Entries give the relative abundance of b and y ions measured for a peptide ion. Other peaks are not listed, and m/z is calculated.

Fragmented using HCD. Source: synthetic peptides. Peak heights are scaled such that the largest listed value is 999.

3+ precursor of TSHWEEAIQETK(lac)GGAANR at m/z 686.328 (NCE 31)
175.119 312 [y1]
289.162 63 [y2]
326.146 82 [b3]
360.199 61 [y3]
373.201 170 [y7++]
385.659 19 [b6++]
421.177 20 [b7++]
423.725 37 [y8++]
431.236 49 [y4]
477.719 4 [b8++]
488.258 235 [y5]
512.225 85 [b4]
545.279 999 [y6]
606.270 94 [b10++]
608.818 6 [y11++]
641.268 42 [b5]
644.336 7 [y12++]
745.395 244 [y7]
770.310 60 [b6]
841.348 380 [b7]
846.443 236 [y8]
934.948 6 [y16++]
954.432 221 [b8]
975.485 206 [y9]
1103.544 56 [y10]
1211.533 15 [b10]
1312.580 9 [b11]

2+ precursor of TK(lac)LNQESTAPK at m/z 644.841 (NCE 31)
147.113 579 [y1]
244.166 999 [y2]
302.171 420 [b2]
315.203 85 [y3]
415.255 76 [b3]
416.250 108 [y4]
503.282 110 [y5]
523.262 24 [b9++]
594.317 11 [y10++]
632.325 68 [y6]
874.427 233 [y8]
987.511 315 [y9]
1045.516 142 [b9]

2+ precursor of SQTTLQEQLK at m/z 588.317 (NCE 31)
147.113 772 [y1]
216.098 920 [b2]
260.197 999 [y2]
317.146 68 [b3]
379.724 27 [y6++]
388.255 70 [y3]
418.193 11 [b4]
517.298 255 [y4]
645.357 269 [y5]
659.336 10 [b6]
758.441 288 [y6]
859.488 252 [y7]
960.536 504 [y8]

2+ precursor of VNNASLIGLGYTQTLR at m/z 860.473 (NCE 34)
175.119 139 [y1]
214.119 132 [b2]
288.203 31 [y2]
328.162 130 [b3]
389.251 28 [y3]
399.199 61 [b4]
486.231 20 [b5]
517.309 20 [y4]
599.315 42 [b6]
618.357 46 [y5]
712.399 12 [b7]
781.420 69 [y6]
838.442 381 [y7]
951.526 136 [y8]
1008.547 999 [y9]
1121.631 493 [y10]
1234.715 210 [y11]
1321.747 339 [y12]
1392.785 82 [y13]
1506.828 37 [y14]

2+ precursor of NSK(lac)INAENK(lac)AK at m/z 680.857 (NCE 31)
147.113 315 [y1]
202.082 128 [b2]
218.150 149 [y2]
315.166 51 [b5++]
366.698 33 [y6++]
402.198 999 [b3]
418.266 252 [y3]
472.228 19 [b8++]
480.261 238 [y8++]
515.282 83 [b4]
532.309 130 [y4]
580.320 132 [y9++]
661.352 164 [y5]
732.389 256 [y6]
829.405 87 [b7]
846.432 859 [y7]
943.448 5 [b8]
959.516 571 [y8]
1159.632 67 [y9]
1246.664 40 [y10]

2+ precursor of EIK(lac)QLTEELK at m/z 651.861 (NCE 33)
147.113 337 [y1]
243.134 105 [b2]
260.197 466 [y2]
389.239 167 [y3]
443.250 96 [b3]
518.282 250 [y4]
530.798 299 [y8++]
587.340 31 [y9++]
619.330 826 [y5]
732.414 999 [y6]
860.472 836 [y7]
1060.589 754 [y8]

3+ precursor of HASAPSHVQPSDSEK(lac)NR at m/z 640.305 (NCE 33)
175.119 42 [y1]
209.103 319 [b2]
296.135 36 [b3]
344.662 646 [b7++]
367.172 60 [b4]
394.196 253 [b8++]
458.225 237 [b9++]
489.278 63 [y3]
502.736 151 [y8++]
551.257 198 [b6]
618.321 27 [y4]
684.829 33 [y11++]
688.316 114 [b7]
705.353 180 [y5]
776.871 54 [y13++]
787.385 77 [b8]
820.380 48 [y6]
855.906 117 [y15++]
891.424 136 [y16++]
907.412 98 [y7]
915.443 35 [b9]
1004.464 999 [y8]
1132.523 264 [y9]
1231.591 128 [y10]

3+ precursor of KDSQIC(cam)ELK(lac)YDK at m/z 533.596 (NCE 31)
147.113 999 [y1]
230.114 100 [b4++]
244.129 132 [b2]
262.140 294 [y2]
313.163 32 [y4++]
369.705 93 [y5++]
425.203 430 [y3]
431.192 16 [b7++]
459.220 231 [b4]
487.734 231 [b8++]
572.304 378 [b5]
587.792 21 [b9++]
625.319 397 [y4]
634.813 29 [y9++]
735.843 35 [y11++]
738.403 409 [y5]
861.377 16 [b7]
867.446 228 [y6]
974.461 29 [b8]
1027.476 50 [y7]

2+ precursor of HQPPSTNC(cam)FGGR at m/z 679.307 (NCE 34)
175.119 19 [y1]
266.125 380 [b2]
436.230 12 [y4]
498.222 65 [y9++]
546.748 297 [y10++]
596.261 9 [y5]
710.304 20 [y6]
811.352 21 [y7]
898.384 51 [y8]
995.436 151 [y9]
1092.489 999 [y10]
1220.548 22 [y11]

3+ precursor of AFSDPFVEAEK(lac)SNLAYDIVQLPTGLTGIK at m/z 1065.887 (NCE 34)
147.113 152 [y1]
219.113 126 [b2]
317.218 121 [y3]
418.266 142 [y4]
421.172 82 [b4]
665.293 85 [b6]
764.361 137 [b7]
786.472 999 [y8]
893.404 116 [b8]
899.556 265 [y9]
1027.615 100 [y10]
1126.683 153 [y11]